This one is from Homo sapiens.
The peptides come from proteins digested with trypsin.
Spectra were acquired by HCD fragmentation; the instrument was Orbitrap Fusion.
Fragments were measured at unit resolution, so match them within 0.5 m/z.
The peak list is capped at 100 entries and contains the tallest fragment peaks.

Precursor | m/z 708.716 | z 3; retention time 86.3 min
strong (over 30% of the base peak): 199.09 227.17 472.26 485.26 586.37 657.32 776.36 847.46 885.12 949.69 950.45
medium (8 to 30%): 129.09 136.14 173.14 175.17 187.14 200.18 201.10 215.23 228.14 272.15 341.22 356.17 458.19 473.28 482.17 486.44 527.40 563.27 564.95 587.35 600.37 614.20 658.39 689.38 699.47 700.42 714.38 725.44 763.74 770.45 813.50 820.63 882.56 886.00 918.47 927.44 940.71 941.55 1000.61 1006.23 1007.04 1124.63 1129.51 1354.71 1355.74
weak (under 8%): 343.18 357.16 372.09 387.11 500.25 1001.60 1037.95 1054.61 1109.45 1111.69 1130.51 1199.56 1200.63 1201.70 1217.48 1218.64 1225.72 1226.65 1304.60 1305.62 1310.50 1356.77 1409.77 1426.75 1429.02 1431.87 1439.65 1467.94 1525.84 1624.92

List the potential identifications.
- LLEELQRLETELGQPAER, near certain, 99%

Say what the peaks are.
y1+ 175.17 | a2+ 199.09 | b2+ 227.17 | b3+ 356.17 | y4+ 472.26 | y4+ isotope 473.28 | b4+ 485.26 | b4+ isotope 486.44 | b9++ 563.27 | y5+ 600.37 | y6+ 657.32 | y6+ isotope 658.39 | b12-H2O++ 725.44 | y7+ 770.45 | y14++ 820.63 | b7+ 882.56 | y15++ 885.12 | y16-H2O++ 940.71 | y16++ 949.69 | y9+ 1000.61 | y9+ isotope 1001.60 | y17++ 1006.23 | b9+ 1124.63 | y10+ 1129.51 | y10+ isotope 1130.51 | b10+ 1225.72 | b10+ isotope 1226.65 | b11+ 1354.71 | b12+ 1467.94